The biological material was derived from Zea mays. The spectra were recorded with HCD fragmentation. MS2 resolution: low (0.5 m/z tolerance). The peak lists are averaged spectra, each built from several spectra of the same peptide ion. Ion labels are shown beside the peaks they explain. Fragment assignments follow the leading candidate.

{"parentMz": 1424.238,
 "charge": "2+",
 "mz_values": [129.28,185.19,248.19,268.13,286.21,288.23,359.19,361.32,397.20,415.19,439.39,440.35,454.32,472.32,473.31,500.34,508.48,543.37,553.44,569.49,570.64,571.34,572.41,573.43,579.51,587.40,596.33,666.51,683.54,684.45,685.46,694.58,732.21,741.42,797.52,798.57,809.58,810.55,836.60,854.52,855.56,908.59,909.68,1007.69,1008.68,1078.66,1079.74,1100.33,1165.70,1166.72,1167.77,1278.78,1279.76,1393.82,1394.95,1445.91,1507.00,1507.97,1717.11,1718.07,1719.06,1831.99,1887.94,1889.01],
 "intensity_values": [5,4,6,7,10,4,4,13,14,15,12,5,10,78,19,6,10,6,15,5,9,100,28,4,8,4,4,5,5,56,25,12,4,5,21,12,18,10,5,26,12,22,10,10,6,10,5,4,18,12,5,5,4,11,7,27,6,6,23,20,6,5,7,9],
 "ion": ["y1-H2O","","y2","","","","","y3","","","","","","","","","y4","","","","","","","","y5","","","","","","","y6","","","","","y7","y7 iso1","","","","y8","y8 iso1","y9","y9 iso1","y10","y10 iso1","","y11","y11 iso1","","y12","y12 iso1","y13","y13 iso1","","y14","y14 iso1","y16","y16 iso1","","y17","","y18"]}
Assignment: AATEGVLLGM(ox)GN(deam)PLLDISAVVDDAFLTK
How sure: almost certain, 98%
Modified residues: oxidation on M10 and deamidation on N12 | Molecular formula: C126H207N29O43S | Calculated mass: 2846.4623 Da | Intensity explained: 32% | Backbone bonds with an ion: 16 of 27 | Order taken from the database: A1-M10, P13-L14, T27-K28